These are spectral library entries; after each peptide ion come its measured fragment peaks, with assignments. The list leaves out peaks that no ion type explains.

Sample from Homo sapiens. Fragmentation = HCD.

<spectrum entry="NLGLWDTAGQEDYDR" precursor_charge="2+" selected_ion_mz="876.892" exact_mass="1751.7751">
<x>136.08 159.09 175.12 200.14 211.11 228.13 268.13 285.15 302.11 370.24 398.24 453.21 568.23 584.32 697.27 825.34 882.35 953.39 1054.44 1151.46 1152.44 1169.47 1337.52 1338.52 1355.55 1468.63 1525.65</x>
<rel_int>69 253 285 466 138 1000 69 863 77 79 160 239 112 67 123 120 583 366 578 76 76 783 60 61 908 121 333</rel_int>
<annotation>"immonium Y" "immonium W" "y1" "a2" "b2-NH3" "b2" "b3-NH3" "b3" "internal WD" "a4" "b4" "y3" "y4" "b5" "y5" "y6" "y7" "y8" "y9" "y10-H2O" "y10-NH3" "y10" "y11-H2O" "y11-NH3" "y11" "y12" "y13"</annotation>
</spectrum>
Probability: 99%

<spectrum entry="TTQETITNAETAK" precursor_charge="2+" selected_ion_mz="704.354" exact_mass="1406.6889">
<x>101.07 129.10 130.09 147.11 175.11 185.09 203.10 212.10 218.15 230.11 240.10 258.11 313.15 319.20 331.16 341.14 359.16 448.24 460.20 519.28 543.24 594.30 633.32 734.37 847.45 948.50 1059.53 1077.54 1188.58 1205.60</x>
<rel_int>574 105 252 152 311 264 226 86 101 226 114 216 216 276 75 86 146 135 110 137 81 606 247 1000 439 829 172 672 186 213</rel_int>
<annotation>"immonium Q" "y1-H2O" "y1-NH3" "y1" "a2" "b2-H2O" "b2" "internal TQ-H2O" "y2" "internal TQ" "internal QE-H2O" "internal QE" "b3-H2O" "y3" "b3" "internal TQE-H2O" "internal TQE" "y4" "b4" "y5" "b5-H2O" "y11-H2O++" "y6" "y7" "y8" "y9" "y10-H2O" "y10" "y11-NH3" "y11"</annotation>
</spectrum>
Probability: 99%

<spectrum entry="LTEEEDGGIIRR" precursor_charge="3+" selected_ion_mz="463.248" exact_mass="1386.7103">
<x>175.12 187.15 197.13 203.10 213.09 215.14 231.10 241.08 259.10 314.20 336.22 393.74 427.28 449.25 458.26 513.78 522.78 578.30 587.30 628.82 637.83 654.41 671.44 769.44 1027.53</x>
<rel_int>125 251 88 60 41 151 89 75 34 34 690 169 53 36 224 73 385 303 1000 92 932 43 60 53 33</rel_int>
<annotation>"y1" "a2" "b2-H2O" "internal TE-CO" "internal TE-H2O" "b2" "internal TE" "internal EE-H2O" "internal EE" "y2-NH3" "y6++" "y7++" "y3-NH3" "y8-H2O++" "y8++" "y9-H2O++" "y9++" "y10-H2O++" "y10++" "y11-H2O++" "y11++" "y6-NH3" "y6" "y7-NH3" "y9-NH3"</annotation>
</spectrum>
Probability: 99%